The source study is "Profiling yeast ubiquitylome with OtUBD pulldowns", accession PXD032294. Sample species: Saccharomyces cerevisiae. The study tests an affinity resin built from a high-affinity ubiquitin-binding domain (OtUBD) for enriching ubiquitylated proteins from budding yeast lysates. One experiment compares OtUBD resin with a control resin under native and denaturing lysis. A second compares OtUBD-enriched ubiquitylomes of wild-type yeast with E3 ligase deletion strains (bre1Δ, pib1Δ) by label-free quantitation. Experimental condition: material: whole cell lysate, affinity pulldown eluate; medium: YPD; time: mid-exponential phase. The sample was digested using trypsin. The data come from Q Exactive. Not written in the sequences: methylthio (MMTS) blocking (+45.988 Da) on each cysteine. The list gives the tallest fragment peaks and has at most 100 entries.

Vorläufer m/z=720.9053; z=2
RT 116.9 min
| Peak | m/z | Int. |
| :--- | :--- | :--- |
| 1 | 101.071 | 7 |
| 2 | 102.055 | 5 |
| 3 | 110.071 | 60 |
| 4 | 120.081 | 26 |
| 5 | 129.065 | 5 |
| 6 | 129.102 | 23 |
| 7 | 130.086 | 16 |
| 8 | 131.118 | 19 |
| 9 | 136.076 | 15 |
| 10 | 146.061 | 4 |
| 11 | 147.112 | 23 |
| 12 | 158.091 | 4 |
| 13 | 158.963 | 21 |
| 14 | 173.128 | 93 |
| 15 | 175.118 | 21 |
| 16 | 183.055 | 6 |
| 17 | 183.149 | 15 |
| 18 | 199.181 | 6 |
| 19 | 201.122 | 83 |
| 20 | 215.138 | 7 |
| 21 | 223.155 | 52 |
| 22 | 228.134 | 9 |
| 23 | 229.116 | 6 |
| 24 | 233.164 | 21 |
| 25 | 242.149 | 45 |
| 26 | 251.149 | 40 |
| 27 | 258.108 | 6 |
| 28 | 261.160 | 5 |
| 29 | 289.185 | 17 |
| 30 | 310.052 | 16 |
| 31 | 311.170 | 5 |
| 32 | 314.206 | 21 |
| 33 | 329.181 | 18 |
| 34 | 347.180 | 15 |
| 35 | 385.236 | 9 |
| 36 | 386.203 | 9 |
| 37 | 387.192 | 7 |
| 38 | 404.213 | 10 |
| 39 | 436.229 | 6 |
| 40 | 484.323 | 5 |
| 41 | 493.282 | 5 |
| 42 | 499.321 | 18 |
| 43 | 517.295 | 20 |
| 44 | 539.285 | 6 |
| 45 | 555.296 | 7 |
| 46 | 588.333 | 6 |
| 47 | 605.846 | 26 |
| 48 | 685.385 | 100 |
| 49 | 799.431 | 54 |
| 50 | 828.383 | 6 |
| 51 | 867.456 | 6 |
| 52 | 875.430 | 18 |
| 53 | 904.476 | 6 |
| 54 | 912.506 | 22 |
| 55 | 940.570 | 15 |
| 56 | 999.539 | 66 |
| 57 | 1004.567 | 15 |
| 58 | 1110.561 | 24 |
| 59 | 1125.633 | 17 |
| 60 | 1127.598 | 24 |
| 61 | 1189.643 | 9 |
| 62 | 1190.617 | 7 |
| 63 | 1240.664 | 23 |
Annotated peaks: 147.112 (y1 +K) | 404.213 (y3 +QE) | 517.295 (y4 +L) | 588.333 (y5 +A) | 685.385 (y6 +P) | 799.431 (y7 +N) | 912.506 (y8 +L) | 999.539 (y9 +S) | 1127.598 (y10 +Q) | 201.122 (b2 +SI) | 314.206 (b3 +L) | 129.102 (y1-H2O) | 130.086 (y1-NH3) | 386.203 (y3-H2O) | 555.296 (y10-H2O²⁺) | 173.128 (a2) | 228.134 (internal LN) | 242.149 (internal LQ) | 258.108 (internal QE) | 311.170 (internal LQS-H2O) | 329.181 (internal LQS) | 101.071 (Imm-Q) | 102.055 (Imm-E)
Proposed peptides: {"SILQSLNPALQEK": "firm, 99%"}
Modifications: none
Elemental formula: C63H109N17O21
Mass error: -1.6 ppm
Bond coverage: 10 of 12
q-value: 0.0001
Source protein: SWI/SNF chromatin-remodeling complex subunit SWI1 (SWI1, P09547)
Location: 387-399